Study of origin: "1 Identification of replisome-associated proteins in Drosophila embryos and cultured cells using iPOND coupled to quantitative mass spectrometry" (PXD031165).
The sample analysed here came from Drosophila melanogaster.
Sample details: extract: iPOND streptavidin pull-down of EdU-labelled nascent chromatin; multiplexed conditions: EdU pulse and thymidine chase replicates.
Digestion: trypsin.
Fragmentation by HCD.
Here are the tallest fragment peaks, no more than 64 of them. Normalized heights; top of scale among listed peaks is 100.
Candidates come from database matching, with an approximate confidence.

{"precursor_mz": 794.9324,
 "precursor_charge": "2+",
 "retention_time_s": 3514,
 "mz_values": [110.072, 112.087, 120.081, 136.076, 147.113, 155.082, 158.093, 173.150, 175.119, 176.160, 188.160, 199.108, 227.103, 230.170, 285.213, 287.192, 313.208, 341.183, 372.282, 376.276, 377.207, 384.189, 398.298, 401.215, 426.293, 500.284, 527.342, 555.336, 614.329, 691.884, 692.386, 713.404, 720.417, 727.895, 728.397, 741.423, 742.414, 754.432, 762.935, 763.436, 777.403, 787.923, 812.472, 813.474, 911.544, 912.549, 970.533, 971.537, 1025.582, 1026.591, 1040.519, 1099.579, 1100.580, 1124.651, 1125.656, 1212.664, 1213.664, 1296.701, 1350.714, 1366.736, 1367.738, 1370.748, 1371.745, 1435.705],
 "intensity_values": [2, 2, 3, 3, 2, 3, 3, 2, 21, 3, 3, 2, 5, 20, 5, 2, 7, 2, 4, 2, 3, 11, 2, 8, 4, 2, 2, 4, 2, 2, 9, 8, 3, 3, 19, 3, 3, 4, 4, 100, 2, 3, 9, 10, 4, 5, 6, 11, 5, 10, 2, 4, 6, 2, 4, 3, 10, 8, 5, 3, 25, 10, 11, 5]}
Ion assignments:
y1 175.119
tag ion 230.170
y3-NH3 384.189
y7 812.472
y3 401.215
b5-CH4SO 713.404
y9 970.533
b7-CH4SO 13C 912.549
b8-CH4SO 1025.582
b7-CH4SO 911.544
parent-CH4SO 2+ 762.935
y10 1099.579
b3-CH4SO 555.336
b2-CH4SO 426.293
b1 377.207
y11 1212.664
y1-NH3 158.093
Imm-R-NH3 112.087
y4 500.284
b5 777.403
y5 614.329
b9-CH4SO 1124.651
Call: (tmt)-M(ox)LEGTVVNVPER, probability 0.99
Theoretical neutral mass: 1587.8493 Da; Mass error: +0.6 ppm; Share of listed intensity explained: 29%; Bond coverage: 8 of 11; Protein: Caseinolytic protease chaperone subunit, isoform C (ClpX, A0A0B4LID7); Residues: 428-439; Order taken from the database: G4-T5, P10-E11